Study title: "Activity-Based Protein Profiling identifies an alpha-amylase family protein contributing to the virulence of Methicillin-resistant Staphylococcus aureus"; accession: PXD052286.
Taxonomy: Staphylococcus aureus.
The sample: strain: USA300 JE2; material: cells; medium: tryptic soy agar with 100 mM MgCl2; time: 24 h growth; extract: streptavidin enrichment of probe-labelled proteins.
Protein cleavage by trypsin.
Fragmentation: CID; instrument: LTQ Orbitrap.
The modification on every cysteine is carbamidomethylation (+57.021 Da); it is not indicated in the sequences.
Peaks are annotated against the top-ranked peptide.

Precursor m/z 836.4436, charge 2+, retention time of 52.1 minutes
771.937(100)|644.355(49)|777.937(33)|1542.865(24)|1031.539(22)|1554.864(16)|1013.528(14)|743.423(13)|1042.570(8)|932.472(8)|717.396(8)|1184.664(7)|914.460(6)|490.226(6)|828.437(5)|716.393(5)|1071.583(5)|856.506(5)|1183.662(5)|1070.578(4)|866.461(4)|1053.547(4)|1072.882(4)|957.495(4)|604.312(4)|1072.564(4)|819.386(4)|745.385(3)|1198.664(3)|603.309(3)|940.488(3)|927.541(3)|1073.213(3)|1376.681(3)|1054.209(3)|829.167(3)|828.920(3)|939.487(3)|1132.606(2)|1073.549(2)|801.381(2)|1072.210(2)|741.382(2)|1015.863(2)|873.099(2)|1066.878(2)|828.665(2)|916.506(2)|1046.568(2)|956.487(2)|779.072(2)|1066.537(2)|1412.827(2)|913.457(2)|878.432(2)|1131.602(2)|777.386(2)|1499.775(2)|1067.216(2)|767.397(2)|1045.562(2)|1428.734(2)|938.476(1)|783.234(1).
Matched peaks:
- y4, 490.23
- y5 +I, 603.31
- y6 +L, 716.39
- y8 +SI, 916.51
- y9 +D, 1031.54
- b9, 956.49
- y9-H2O, 1013.53
- b9-H2O, 938.48
Peptide matches:
  AIIDEVDSILIDEAR | fairly confident, 85%
PTMs: none | Elemental formula: C72H122N18O27 | Calculated monoisotopic mass: 1670.8727 Da | Intensity explained: 12% | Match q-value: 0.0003 | From protein: Protein translocase subunit SecA 1 (secA1, Q99VM2) | Location: 210-224 | Order not shown by the fragments: A1-V6, S8-I9, D12-R15